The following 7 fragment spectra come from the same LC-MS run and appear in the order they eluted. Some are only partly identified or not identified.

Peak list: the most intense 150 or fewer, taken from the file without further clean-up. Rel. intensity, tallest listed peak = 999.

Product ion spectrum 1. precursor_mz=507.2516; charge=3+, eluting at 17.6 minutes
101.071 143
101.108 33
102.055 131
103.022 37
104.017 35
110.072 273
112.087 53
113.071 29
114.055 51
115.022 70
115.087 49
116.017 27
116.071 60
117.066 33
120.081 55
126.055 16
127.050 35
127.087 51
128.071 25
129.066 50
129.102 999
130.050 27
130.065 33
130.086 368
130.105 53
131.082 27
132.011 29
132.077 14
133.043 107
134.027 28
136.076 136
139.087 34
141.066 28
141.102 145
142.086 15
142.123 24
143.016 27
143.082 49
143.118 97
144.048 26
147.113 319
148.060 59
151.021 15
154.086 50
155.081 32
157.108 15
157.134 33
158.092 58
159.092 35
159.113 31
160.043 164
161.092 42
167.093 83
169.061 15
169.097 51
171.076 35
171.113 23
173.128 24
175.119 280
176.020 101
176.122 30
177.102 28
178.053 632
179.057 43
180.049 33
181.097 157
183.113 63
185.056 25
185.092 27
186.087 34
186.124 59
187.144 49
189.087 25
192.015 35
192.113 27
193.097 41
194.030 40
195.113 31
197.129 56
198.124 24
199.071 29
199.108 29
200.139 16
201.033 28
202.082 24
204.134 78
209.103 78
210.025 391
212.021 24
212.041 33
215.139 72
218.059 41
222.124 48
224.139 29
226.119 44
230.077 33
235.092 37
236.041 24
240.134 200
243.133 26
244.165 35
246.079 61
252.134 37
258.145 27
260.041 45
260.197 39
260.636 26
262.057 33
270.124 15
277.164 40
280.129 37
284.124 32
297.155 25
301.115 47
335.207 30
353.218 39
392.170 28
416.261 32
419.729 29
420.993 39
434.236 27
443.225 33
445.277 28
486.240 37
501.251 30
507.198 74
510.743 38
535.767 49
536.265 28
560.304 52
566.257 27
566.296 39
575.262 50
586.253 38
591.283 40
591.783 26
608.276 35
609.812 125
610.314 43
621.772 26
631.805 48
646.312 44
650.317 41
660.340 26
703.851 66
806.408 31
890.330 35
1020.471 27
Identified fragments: 147.113 y1 +K, 260.197 y2 +I, 445.277 y4 +NA, 560.304 y5 +D, 1020.471 y8 +C(+57.02)DK(+57.02), 510.743 y8²⁺, 575.262 y9²⁺ +E, 631.805 y10²⁺ +I, 258.145 b2 +EK, 129.102 y1-H2O, 130.086 y1-NH3, 566.257 y9-H2O²⁺, 240.134 b2-H2O, 353.218 b3-H2O, 586.253 b9-H2O²⁺, 621.772 b10-H2O²⁺, 102.055 a1, 501.251 precursor-H2O³⁺, 101.108 Imm-K, 133.043 Imm-C(cam)
Peptide matches:
* EKIEC(+57.02)DK(+57.02)DNAIK | tentative, 40%
* EKIEC(+57.02)D(+57.02)KDNAIK | doubtful, 25%
These differ only in where the modification sits.

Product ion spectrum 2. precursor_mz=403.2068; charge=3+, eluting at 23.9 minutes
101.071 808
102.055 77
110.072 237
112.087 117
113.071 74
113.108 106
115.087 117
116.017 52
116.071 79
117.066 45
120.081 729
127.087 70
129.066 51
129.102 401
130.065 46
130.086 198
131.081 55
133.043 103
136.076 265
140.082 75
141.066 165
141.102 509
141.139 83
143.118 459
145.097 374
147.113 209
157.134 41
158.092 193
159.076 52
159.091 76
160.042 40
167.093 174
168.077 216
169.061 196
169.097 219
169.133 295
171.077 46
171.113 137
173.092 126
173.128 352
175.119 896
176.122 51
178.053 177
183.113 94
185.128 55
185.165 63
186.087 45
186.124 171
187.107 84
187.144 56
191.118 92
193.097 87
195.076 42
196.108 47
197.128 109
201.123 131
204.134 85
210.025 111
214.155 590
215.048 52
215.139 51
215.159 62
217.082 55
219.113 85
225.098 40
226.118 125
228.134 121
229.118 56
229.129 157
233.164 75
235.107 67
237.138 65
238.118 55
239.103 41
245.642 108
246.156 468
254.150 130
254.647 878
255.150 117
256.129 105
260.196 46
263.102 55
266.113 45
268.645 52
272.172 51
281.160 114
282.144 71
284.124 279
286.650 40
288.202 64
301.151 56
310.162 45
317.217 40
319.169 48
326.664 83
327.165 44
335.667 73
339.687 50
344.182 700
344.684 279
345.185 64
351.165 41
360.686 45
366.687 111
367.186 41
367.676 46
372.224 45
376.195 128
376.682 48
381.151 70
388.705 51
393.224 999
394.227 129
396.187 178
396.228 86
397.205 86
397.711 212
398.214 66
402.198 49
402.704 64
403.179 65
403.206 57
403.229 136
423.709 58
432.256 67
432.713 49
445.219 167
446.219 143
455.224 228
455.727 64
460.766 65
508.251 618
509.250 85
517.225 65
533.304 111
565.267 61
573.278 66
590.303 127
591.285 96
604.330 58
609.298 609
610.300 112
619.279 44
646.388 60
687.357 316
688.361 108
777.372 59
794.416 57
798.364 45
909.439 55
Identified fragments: 175.119 y1 +R, 246.156 y2 +A, 393.224 y3 +F, 508.251 y4 +D, 609.298 y5 +T, 794.416 y6 +K(+57.02), 397.711 y6²⁺, 909.439 y7 +D, 455.224 y7²⁺, 186.087 b2 +QG, 229.129 y2-NH3, 376.195 y3-NH3, 591.285 y5-H2O, 388.705 y6-H2O²⁺, 168.077 b2-H2O, 169.061 b2-NH3, 281.160 b3-H2O, 282.144 b3-NH3, 396.187 b4-H2O, 798.364 b7-NH3, 101.071 a1, 158.092 a2, 397.205 precursor-H2O³⁺, 403.206 precursor³⁺, 402.198 int DK(+57.02)T, 517.225 int DK(+57.02)TD, 112.087 Imm-R-NH3, 120.081 Imm-F, 176.122 y1 M+1, 394.227 y3 M+1, 398.214 y6²⁺ M+1, 455.727 y7²⁺ M+1, 509.250 y4 M+1, 610.300 y5 M+1
Peptide matches:
* QGLDK(+57.02)TDFAR | leaning, 75%

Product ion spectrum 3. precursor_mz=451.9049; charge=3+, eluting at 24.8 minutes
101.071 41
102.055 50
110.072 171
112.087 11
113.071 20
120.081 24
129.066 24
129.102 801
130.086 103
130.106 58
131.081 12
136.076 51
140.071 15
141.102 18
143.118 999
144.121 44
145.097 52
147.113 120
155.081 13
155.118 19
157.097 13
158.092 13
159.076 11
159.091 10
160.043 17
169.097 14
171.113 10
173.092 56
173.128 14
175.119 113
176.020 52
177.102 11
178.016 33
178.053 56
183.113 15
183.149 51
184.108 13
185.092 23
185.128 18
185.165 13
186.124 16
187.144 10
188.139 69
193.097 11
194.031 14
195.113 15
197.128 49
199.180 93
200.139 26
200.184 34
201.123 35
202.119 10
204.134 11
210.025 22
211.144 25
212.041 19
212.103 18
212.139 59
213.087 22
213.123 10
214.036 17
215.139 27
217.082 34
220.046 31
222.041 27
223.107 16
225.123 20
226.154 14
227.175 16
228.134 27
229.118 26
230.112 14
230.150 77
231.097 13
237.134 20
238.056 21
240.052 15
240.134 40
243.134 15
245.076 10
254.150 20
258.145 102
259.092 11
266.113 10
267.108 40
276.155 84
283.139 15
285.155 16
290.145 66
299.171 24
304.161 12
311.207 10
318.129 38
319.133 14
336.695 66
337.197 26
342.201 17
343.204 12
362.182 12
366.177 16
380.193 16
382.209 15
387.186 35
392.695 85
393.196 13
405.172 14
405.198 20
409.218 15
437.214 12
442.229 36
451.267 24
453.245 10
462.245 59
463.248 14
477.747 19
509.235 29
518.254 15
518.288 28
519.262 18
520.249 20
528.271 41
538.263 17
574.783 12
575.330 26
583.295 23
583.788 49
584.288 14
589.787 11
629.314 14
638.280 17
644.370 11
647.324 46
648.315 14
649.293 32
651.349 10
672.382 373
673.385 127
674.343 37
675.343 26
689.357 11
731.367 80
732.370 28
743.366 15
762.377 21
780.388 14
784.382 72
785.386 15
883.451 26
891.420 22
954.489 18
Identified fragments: 147.113 y1 +K, 276.155 y2 +E, 405.198 y3 +E, 647.324 y5 +EI, 784.382 y6 +H, 392.695 y6²⁺, 883.451 y7 +V, 442.229 y7²⁺, 954.489 y8 +A, 477.747 y8²⁺, 528.271 y9²⁺ +T, 171.113 b1 +(+57.02)-I, 299.171 b2 +Q, 129.102 y1-H2O, 130.086 y1-NH3, 258.145 y2-H2O, 387.186 y3-H2O, 629.314 y5-H2O, 519.262 y9-H2O²⁺, 583.295 y10-H2O²⁺, 583.788 y10-NH3²⁺, 382.209 b3-H2O, 143.118 a1, 362.182 int HEI-H2O, 366.177 int VHE, 380.193 int HEI, 409.218 int TAVH, 437.214 int AVHE, 509.235 int HEIE, 101.071 Imm-Q, 102.055 Imm-E, 110.072 Imm-H, 130.106 y1-H2O M+1, 144.121 a1 M+1, 393.196 y6²⁺ M+1, 584.288 y10-NH3²⁺ M+1, 785.386 y6 M+1
Peptide matches:
* (+57.02)-IQTAVHEIEEK | leaning, 75%

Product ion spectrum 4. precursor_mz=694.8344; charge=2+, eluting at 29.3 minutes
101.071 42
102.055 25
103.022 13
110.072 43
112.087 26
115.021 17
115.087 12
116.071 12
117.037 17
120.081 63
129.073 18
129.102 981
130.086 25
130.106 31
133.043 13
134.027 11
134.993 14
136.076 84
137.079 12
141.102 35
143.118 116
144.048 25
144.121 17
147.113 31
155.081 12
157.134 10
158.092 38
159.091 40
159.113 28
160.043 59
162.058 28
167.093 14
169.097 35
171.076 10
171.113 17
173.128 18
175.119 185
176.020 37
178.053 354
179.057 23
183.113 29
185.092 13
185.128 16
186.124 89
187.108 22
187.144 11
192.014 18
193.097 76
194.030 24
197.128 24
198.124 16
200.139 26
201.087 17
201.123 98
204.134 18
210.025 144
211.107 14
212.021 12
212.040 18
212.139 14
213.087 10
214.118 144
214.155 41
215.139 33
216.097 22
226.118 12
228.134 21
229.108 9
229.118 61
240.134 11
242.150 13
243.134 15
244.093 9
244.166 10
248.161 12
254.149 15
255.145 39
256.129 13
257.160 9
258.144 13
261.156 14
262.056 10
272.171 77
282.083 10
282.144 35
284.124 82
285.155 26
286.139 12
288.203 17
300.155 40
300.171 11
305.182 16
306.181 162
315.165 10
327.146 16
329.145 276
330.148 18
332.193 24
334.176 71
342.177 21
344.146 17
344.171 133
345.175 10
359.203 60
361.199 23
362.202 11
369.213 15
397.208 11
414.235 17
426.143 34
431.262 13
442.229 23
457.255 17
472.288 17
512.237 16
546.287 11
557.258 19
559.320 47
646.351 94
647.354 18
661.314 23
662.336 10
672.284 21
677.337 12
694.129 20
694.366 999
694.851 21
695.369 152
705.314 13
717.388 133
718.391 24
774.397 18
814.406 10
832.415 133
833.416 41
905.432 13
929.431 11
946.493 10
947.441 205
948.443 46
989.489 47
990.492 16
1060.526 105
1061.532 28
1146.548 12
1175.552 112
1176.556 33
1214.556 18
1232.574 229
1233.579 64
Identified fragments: 175.119 y1 +R, 272.171 y2 +P, 359.203 y3 +S, 472.288 y4 +L, 559.320 y5 +S, 646.351 y6 +S, 717.388 y7 +A, 832.415 y8 +D, 947.441 y9 +D, 1060.526 y10 +L, 1175.552 y11 +D, 1232.574 y12 +G, 214.118 b2 +(+57.02)-VG, 329.145 b3 +D, 442.229 b4 +L, 557.258 b5 +D, 672.284 b6 +D, 1214.556 b12, 158.092 y1-NH3, 255.145 y2-NH3, 342.177 y3-NH3, 315.165 y6-NH3²⁺, 814.406 y8-H2O, 929.431 y9-H2O, 129.102 a1, 186.124 a2, 414.235 a4, 173.128 int SL-CO, 183.113 int SL-H2O, 185.092 int SP, 201.123 int SL, 229.118 int DL, 286.139 int GDL, 344.146 int DLD, 112.087 Imm-R-NH3, 130.106 a1 M+1, 330.148 b3 M+1, 647.354 y6 M+1, 718.391 y7 M+1, 833.416 y8 M+1, 948.443 y9 M+1, 1061.532 y10 M+1, 1176.556 y11 M+1, 1233.579 y12 M+1
Peptide matches:
* (+57.02)-VGDLDDASSLSPR | fairly confident, 85%
Monoisotopic mass: 1387.6579 Da

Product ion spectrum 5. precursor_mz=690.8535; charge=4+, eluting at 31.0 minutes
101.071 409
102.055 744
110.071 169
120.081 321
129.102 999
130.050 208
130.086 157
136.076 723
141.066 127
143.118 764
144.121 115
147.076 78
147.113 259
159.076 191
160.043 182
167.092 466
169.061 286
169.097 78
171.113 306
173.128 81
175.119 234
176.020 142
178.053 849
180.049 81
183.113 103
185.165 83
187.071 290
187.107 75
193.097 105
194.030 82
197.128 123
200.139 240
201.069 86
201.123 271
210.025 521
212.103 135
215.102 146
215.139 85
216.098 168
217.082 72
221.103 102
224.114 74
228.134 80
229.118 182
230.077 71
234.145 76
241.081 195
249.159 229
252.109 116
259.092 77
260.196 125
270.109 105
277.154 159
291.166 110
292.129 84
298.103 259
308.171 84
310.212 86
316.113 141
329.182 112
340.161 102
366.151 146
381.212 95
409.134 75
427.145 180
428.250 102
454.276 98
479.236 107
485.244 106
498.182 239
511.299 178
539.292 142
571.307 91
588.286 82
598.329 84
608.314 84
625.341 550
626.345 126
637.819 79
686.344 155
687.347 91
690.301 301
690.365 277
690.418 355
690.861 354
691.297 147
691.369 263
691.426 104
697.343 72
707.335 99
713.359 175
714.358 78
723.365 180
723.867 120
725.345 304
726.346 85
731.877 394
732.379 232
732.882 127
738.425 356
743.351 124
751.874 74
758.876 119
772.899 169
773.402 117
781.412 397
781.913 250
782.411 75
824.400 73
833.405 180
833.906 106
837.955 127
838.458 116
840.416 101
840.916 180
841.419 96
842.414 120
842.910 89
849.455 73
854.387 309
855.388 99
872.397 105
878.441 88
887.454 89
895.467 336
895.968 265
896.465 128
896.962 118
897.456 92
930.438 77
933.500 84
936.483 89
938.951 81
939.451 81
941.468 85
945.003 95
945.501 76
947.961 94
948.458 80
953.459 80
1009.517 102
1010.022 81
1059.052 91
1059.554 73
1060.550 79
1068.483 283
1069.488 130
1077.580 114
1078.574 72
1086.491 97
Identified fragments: 147.113 y1 +K, 260.196 y2 +L, 454.276 y3 +H(+57.02), 511.299 y4 +G, 625.341 y5 +N, 738.425 y6 +L, 1077.580 y9 +PNQ, 539.292 y9²⁺, 731.877 y12²⁺ +NRD, 781.412 y13²⁺ +V, 837.955 y14²⁺ +L, 895.467 y15²⁺ +D, 945.003 y16²⁺ +V, 1009.517 y17²⁺ +E, 1059.052 y18²⁺ +V, 187.071 b2 +EG, 316.113 b3 +E, 743.351 b7, 872.397 b8 +E, 1086.491 b10 +VD, 842.414 b15²⁺, 947.961 b17²⁺ +PN, 129.102 y1-H2O, 130.086 y1-NH3, 608.314 y5-NH3, 849.455 y7-NH3, 1060.550 y9-NH3, 723.365 y12-NH3²⁺, 772.899 y13-NH3²⁺, 936.483 y16-NH3²⁺, 169.061 b2-H2O, 298.103 b3-H2O, 427.145 b4-H2O, 498.182 b5-H2O, 725.345 b7-H2O, 854.387 b8-H2O, 953.459 b9-H2O, 1068.483 b10-H2O, 833.405 b15-H2O²⁺, 938.951 b17-H2O²⁺, 102.055 a1, 159.076 a2, 686.344 precursor-H2O⁴⁺, 187.107 int VD-CO, 200.139 int AK, 201.123 int VE-CO, 212.103 int PN, 215.102 int VD, 224.114 int GH(+57.02)-CO, 228.134 int LN, 229.118 int VE, 241.081 int EE-H2O, 252.109 int GH(+57.02), 259.092 int EE, 308.171 int H(+57.02)L, 329.182 int EAK, 340.161 int PNQ, 366.151 int NGH(+57.02), 428.250 int EAKV, 479.236 int LNGH(+57.02), 485.244 int VNRD, 101.071 Imm-Q, 110.071 Imm-H, 626.345 y5 M+1, 723.867 y12-NH3²⁺ M+1, 726.346 b7-H2O M+1, 732.379 y12²⁺ M+1, 732.882 y12²⁺ M+2, 773.402 y13-NH3²⁺ M+1, 781.913 y13²⁺ M+1, 782.411 y13²⁺ M+2, 833.906 b15-H2O²⁺ M+1, 838.458 y14²⁺ M+1, 842.910 b15²⁺ M+1, 855.388 b8-H2O M+1, 895.968 y15²⁺ M+1, 896.465 y15²⁺ M+2, 896.962 y15²⁺ M+3, 939.451 b17-H2O²⁺ M+1, 945.501 y16²⁺ M+1, 948.458 b17²⁺ M+1, 1010.022 y17²⁺ M+1, 1059.554 y18²⁺ M+1, 1069.488 b10-H2O M+1
Peptide matches:
* EGEEAKVEVDLVNRDPNQLNGH(+57.02)LK | fairly confident, 90%
Monoisotopic mass: 2759.3838 Da

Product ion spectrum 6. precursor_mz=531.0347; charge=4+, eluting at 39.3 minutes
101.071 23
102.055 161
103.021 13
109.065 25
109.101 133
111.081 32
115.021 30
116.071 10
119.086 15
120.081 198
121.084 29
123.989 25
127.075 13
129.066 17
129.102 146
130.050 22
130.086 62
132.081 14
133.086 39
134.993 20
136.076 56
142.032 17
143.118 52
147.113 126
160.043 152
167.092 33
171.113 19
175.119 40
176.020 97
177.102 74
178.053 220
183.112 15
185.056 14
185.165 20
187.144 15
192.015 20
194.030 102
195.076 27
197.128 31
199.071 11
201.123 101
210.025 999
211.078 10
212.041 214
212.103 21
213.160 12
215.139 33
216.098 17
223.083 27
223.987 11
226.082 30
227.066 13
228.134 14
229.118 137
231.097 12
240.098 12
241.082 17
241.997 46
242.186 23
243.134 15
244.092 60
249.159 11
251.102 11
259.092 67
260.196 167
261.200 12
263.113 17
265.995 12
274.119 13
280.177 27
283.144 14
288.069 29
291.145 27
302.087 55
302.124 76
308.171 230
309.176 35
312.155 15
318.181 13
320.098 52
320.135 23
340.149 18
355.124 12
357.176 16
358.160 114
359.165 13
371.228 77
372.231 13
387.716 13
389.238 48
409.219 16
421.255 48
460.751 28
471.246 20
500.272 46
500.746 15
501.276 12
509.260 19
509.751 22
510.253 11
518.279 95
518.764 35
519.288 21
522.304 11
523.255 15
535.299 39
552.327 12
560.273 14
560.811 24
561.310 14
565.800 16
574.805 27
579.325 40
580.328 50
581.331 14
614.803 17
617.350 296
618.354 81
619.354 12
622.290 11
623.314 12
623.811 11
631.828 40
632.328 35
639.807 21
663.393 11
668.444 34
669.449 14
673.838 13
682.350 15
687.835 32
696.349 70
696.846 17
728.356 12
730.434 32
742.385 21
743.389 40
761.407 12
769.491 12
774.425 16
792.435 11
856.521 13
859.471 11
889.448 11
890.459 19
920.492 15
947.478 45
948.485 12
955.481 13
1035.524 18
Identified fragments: 147.113 y1 +K, 260.196 y2 +L, 389.238 y3 +E, 518.279 y4 +E, 617.350 y5 +V, 730.434 y6 +I, 859.471 y7 +E, 171.113 b1 +(+57.02)-L, 308.171 b2 +H, 421.255 b3 +L, 535.299 b4 +N, 663.393 b5 +K, 792.435 b6 +E, 920.492 b7 +Q, 460.751 b7²⁺, 1035.524 b8 +D, 574.805 b9²⁺ +L, 631.828 b10²⁺ +N, 696.349 b11²⁺ +E, 129.102 y1-H2O, 130.086 y1-NH3, 242.186 y2-H2O, 371.228 y3-H2O, 500.272 y4-H2O, 774.425 b6-H2O, 387.716 b6-H2O²⁺, 509.260 b8-H2O²⁺, 509.751 b8-NH3²⁺, 565.800 b9-H2O²⁺, 623.314 b10-NH3²⁺, 687.835 b11-NH3²⁺, 143.118 a1, 280.177 a2, 340.149 int VEE-H2O, 357.176 int QDL, 358.160 int VEE, 471.246 int EIVE, 101.071 Imm-Q, 102.055 Imm-E, 261.200 y2 M+1, 309.176 b2 M+1, 359.165 int VEE M+1, 372.231 y3-H2O M+1, 501.276 y4-H2O M+1, 510.253 b8-NH3²⁺ M+1, 618.354 y5 M+1, 619.354 y5 M+2, 623.811 b10-NH3²⁺ M+1, 632.328 b10²⁺ M+1, 696.846 b11²⁺ M+1
Peptide matches:
* (+57.02)-LHLNKEQDLNEIVEELK | leaning, 70%
* LH(+57.02)LNKEQDLNEIVEELK | doubtful, 20%
These differ only in where the modification sits.

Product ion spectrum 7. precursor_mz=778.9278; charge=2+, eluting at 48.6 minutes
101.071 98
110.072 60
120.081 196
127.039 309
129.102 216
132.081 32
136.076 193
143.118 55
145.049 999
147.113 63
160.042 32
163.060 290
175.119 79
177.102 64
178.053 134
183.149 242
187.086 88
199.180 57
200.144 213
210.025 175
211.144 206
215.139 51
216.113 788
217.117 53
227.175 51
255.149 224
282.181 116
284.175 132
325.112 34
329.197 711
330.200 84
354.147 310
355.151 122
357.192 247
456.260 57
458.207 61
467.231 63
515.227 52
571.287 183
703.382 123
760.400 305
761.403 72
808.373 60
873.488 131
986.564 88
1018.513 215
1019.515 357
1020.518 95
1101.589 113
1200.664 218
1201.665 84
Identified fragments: 147.113 y1 +K, 703.382 y6, 760.400 y7 +G, 873.488 y8 +L, 986.564 y9 +L, 1101.589 y10 +D, 1200.664 y11 +V, 357.192 b2 +(+57.02)-WI, 456.260 b3 +V, 571.287 b4 +D, 129.102 y1-H2O, 216.113 a1, 329.197 a2, 458.207 int PSC(+57.02)L, 217.117 a1 M+1, 330.200 a2 M+1, 761.403 y7 M+1, 1201.665 y11 M+1
Peptide matches:
* (+57.02)-WIVDLLGPSC(+57.02)LVK | leaning, 70%

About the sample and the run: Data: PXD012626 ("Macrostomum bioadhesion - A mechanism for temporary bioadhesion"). Organism of origin: Macrostomum lignano. The sample: strain: DV1; material: adhesive footprints. Cleavage enzyme: trypsin. Mass spectrometer: Q Exactive. Fragmentation method: HCD.